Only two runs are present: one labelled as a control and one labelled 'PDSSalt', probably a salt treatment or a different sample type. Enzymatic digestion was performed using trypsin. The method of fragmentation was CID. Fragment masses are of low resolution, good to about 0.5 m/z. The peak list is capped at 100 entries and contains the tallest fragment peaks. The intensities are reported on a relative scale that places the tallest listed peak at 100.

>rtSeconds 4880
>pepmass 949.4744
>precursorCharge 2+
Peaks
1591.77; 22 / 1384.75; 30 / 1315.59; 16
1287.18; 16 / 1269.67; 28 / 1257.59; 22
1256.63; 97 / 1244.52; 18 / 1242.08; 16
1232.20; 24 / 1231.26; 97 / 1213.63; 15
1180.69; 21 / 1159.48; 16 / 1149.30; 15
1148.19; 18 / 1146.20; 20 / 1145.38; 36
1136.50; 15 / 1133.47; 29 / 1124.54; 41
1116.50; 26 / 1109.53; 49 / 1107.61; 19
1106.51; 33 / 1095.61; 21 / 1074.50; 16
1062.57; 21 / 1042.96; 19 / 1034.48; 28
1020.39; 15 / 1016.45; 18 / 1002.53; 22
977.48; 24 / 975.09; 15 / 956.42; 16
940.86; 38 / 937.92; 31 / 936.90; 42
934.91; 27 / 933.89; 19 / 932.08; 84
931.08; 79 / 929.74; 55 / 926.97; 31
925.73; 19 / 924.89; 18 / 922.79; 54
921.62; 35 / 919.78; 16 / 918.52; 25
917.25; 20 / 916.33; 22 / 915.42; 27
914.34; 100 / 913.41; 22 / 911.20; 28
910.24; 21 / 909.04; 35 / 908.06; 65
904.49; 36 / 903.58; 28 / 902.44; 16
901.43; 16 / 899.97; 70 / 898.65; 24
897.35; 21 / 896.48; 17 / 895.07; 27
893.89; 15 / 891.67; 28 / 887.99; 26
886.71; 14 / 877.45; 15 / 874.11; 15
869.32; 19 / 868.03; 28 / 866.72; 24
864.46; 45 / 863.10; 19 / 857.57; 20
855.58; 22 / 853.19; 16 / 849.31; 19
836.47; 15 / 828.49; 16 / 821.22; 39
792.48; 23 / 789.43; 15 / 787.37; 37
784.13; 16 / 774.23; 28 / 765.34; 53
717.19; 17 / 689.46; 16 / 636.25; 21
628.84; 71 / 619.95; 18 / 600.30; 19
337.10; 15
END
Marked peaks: y6 (765.34); y7 (864.46); y9 (1106.51); y11 (1384.75); b10 (1133.47); b9 (1034.48); y10 (1269.67); y8 (977.48); b7 (792.48); y5 (636.25); y14^2 (857.57); y9 M+1 (1107.61); b11-H2O (1244.52); b9-H2O (1016.45)
Ranking:
#1 AIESLDYEIVENDLFK [secure, 99%]
Modified residues: none | Molecular formula: C86H132N18O30 | Precursor mass error: -0.8 ppm | Explained intensity: 14% | Backbone bonds with an ion: 8 of 15 | Neutral mass: 1896.934 Da | Peptide ends: one end was not made by the enzyme | Order not shown by the fragments: A1-I2, E3-L5, N12-K16